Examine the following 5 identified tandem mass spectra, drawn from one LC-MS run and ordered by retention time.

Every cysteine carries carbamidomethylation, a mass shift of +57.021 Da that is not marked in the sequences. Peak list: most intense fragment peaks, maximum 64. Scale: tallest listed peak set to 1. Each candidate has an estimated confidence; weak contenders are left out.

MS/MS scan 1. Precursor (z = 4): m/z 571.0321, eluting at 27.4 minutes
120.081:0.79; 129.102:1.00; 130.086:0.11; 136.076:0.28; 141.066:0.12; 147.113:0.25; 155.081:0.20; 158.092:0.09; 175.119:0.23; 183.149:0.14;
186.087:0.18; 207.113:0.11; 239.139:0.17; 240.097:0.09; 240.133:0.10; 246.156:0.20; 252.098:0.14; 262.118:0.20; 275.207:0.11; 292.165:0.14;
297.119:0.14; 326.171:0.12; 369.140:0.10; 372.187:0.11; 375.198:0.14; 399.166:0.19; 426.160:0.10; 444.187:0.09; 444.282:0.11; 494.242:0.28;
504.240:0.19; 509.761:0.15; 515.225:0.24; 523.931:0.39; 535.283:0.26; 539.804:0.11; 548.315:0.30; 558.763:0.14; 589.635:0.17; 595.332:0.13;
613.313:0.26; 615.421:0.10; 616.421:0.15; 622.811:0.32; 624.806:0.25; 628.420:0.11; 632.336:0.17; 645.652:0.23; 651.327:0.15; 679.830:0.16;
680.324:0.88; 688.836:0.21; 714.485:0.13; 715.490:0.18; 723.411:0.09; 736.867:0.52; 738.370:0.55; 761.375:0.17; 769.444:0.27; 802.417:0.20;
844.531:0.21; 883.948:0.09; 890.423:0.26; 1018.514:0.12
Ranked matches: {"(-17.03)-QAFNAYKVQTEKEEKEEAR": 0.99}
Formula: C99H153N27O35 | Intensity explained: 51% | Species: Homo sapiens
Ion assignments:
120.081 immonium F
136.076 immonium Y
155.081 a2
158.092 y1-NH3
175.119 y1
186.087 NA internal
246.156 y2
262.118 FN internal
292.165 YK internal
372.187 y6-H2O^2
375.198 y3
444.187 b4
504.240 y4
509.761 y8^2
515.225 b5
535.283 y13^3
589.635 y14^3
613.313 y15^3
624.806 y10^2
632.336 y5
651.327 y16^3
679.830 y11-H2O^2
680.324 y11-NH3^2
688.836 y11^2
738.370 y12^2
761.375 y6
802.417 y13^2
883.948 y14^2
890.423 y7
1018.514 y8

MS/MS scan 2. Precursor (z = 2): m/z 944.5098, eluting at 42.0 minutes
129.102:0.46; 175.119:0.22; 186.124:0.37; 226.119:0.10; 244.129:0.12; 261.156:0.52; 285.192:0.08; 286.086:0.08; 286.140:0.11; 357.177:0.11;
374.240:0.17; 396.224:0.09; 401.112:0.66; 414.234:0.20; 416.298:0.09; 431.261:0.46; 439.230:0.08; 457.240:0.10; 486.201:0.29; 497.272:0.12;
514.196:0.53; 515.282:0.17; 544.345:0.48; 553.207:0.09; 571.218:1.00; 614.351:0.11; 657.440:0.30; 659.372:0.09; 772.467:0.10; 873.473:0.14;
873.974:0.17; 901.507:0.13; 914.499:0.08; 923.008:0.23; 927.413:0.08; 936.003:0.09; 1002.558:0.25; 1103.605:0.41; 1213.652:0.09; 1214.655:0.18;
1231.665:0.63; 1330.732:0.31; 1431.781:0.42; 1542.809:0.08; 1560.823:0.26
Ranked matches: {"(+43.01)-VGKETVQTTEDQILKR": 0.99}
Formula: C79H138N24O29 | Intensity explained: 37% | Species: Homo sapiens
Ion assignments:
175.119 y1
357.177 DQI internal
416.298 y3
439.230 b4-H2O
457.240 b4
657.440 y5
772.467 y6
873.473 y15^2
873.974 y15^2 iso1
901.507 y7
936.003 precursor-NH3^2
1002.558 y8
1103.605 y9
1213.652 y10-H2O
1231.665 y10
1330.732 y11
1431.781 y12
1542.809 y13-H2O
1560.823 y13

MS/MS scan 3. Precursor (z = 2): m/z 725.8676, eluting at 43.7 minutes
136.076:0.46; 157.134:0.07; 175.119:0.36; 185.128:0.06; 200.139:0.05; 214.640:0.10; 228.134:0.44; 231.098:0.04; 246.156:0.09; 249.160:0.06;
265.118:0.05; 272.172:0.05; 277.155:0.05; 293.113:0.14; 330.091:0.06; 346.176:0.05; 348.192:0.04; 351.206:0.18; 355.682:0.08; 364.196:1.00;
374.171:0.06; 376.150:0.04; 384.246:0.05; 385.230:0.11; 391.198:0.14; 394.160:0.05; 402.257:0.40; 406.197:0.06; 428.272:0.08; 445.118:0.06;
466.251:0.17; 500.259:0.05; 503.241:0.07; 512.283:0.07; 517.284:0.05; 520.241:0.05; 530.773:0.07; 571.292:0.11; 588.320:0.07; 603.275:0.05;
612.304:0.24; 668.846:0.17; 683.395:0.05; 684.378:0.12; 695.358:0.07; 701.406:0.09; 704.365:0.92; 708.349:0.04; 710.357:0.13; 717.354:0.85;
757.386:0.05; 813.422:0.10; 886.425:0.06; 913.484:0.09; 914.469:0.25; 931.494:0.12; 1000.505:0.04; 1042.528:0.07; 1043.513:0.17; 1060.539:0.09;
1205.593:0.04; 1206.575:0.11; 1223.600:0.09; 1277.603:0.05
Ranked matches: {"(+43.01)-ALYETELADARR": 0.99}
Formula: C61H99N19O22 | Intensity explained: 66% | Species: Homo sapiens
Ion assignments:
136.076 immonium Y
157.134 LA-CO internal
175.119 y1
185.128 LA internal
200.139 a2
228.134 b2
231.098 ET internal
249.160 LY-CO internal
265.118 YE-CO internal
277.155 LY internal
293.113 YE internal
351.206 y6^2
376.150 YET-H2O internal
384.246 y3-H2O
385.230 y3-NH3
391.198 b3
394.160 YET internal
402.257 y3
406.197 LYE internal
466.251 y8^2
500.259 y4-NH3
517.284 y4
520.241 b4
530.773 y9^2
571.292 y5-NH3
588.320 y5
603.275 b5-H2O
612.304 y10^2
668.846 y11^2
683.395 y6-H2O
684.378 y6-NH3
701.406 y6
717.354 precursor-NH3^2
813.422 y7-NH3
913.484 y8-H2O
914.469 y8-NH3
931.494 y8
1042.528 y9-H2O
1043.513 y9-NH3
1060.539 y9
1205.593 y10-H2O
1206.575 y10-NH3
1223.600 y10

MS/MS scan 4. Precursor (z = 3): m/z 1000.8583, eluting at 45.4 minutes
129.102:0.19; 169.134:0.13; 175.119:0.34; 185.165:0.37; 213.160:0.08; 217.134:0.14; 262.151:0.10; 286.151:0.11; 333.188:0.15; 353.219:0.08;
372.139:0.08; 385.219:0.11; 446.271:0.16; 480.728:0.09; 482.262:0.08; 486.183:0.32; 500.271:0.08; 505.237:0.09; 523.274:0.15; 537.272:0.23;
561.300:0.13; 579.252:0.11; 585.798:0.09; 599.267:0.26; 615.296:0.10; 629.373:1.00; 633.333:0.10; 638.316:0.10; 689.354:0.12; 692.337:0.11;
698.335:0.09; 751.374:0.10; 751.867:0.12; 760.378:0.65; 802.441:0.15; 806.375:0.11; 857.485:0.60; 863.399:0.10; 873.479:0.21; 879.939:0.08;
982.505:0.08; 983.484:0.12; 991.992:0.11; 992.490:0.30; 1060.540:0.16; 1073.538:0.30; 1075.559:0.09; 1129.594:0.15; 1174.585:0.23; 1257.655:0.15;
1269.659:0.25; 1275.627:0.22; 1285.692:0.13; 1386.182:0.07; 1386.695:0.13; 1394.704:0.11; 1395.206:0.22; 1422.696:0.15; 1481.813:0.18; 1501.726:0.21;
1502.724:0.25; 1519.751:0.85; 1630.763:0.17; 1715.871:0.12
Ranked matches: {"VIPSQEHLNGPLPVPFTNGEIQKENSR": 0.90}
Formula: C132H210N38O42 | Intensity explained: 43% | Species: Homo sapiens
Ion assignments:
175.119 y1
185.165 a2
213.160 b2
262.151 y2
505.237 y4
579.252 PSQEH internal
633.333 y5
638.316 y11^2
692.337 PSQEHL internal
751.374 y13-H2O^2
751.867 y13-NH3^2
760.378 y13^2
1060.540 y9
1075.559 b10
1174.585 y10
1275.627 y11
1285.692 b12
1386.182 y25-NH3^2
1386.695 y25-NH3^2 iso1
1394.704 y25^2
1395.206 y25^2 iso1
1422.696 y12
1481.813 b14
1502.724 y13-NH3
1519.751 y13
1715.871 y15

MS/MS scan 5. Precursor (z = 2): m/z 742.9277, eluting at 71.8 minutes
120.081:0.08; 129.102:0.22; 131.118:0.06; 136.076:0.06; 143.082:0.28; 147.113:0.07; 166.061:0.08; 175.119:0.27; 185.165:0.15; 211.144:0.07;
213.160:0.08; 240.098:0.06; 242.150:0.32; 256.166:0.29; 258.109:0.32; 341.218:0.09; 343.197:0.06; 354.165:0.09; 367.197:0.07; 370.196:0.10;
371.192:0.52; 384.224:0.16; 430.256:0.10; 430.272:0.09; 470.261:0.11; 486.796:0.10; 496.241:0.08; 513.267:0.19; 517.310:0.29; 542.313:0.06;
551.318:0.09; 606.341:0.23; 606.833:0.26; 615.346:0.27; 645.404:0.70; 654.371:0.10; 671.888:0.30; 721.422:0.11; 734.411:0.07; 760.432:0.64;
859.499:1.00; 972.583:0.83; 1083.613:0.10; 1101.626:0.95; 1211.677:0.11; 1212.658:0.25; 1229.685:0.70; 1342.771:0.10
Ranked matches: {"(+43.01)-VIQEIVDKSGVVR": 0.99}
Formula: C64H113N19O21 | Intensity explained: 88%
Ion assignments:
143.082 b1
175.119 y1
185.165 IV-CO internal
213.160 IV internal
240.098 QE-H2O internal
242.150 IQ internal
256.166 b2
258.109 QE internal
343.197 VDK internal
367.197 b3-NH3
371.192 IQE internal
384.224 b3
430.256 y8^2
470.261 QEIV internal
486.796 y9^2
496.241 b4-NH3
513.267 b4
517.310 y5
542.313 y10-H2O^2
551.318 y10^2
606.341 b11^2
606.833 y11-NH3^2
615.346 y11^2
645.404 y6
671.888 y12^2
734.411 precursor-NH3^2
760.432 y7
859.499 y8
972.583 y9
1083.613 y10-H2O
1101.626 y10
1212.658 y11-NH3
1229.685 y11
1342.771 y12

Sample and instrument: The origin of the sample is Homo sapiens. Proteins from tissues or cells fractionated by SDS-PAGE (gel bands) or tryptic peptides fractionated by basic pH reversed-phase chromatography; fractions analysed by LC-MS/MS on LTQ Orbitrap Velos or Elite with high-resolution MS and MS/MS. Proteolysis was carried out with trypsin. How were the ions fragmented? By HCD.